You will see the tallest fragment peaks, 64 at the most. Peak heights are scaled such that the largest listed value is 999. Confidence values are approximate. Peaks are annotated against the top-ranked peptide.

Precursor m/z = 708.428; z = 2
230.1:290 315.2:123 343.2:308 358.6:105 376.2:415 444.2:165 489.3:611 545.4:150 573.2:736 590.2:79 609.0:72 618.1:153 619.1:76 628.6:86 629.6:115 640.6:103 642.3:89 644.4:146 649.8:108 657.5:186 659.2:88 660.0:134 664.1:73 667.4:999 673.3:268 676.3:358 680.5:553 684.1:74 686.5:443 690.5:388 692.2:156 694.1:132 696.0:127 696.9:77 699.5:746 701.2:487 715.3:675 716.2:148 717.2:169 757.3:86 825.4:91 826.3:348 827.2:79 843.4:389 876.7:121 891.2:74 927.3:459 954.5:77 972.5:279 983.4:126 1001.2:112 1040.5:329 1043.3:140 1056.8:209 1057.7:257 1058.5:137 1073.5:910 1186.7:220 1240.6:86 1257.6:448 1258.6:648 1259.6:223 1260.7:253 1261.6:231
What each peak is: {"315.2": "a1", "343.2": "b1", "376.2": "y1", "444.2": "b2", "489.3": "y2", "573.2": "b3", "673.3": "a4", "699.5": "precursor-H2O²⁺", "701.2": "b4", "715.3": "y4", "716.2": "y4 M+1", "843.4": "y5", "927.3": "b6", "954.5": "y6-H2O", "972.5": "y6", "1040.5": "b7", "1073.5": "y7"}
Best candidate: [+229.1629]-LTEQPELK[+229.1629] (99%)
Matched intensity: 43%; Precursor neutral mass: 1414.841 Da; Residues the ladder does not order: P5-E6

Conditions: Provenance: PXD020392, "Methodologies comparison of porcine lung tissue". This sample is of Sus scrofa domesticus origin. Conditions of this sample: material: lung tissue; tmt mix: control and hydrogen sulfide inhalation lung samples; fraction: fraction 4. Proteolytic enzyme: trypsin. These are CID spectra acquired on Orbitrap Fusion Lumos. Expect fragment mass errors of up to 0.5 m/z.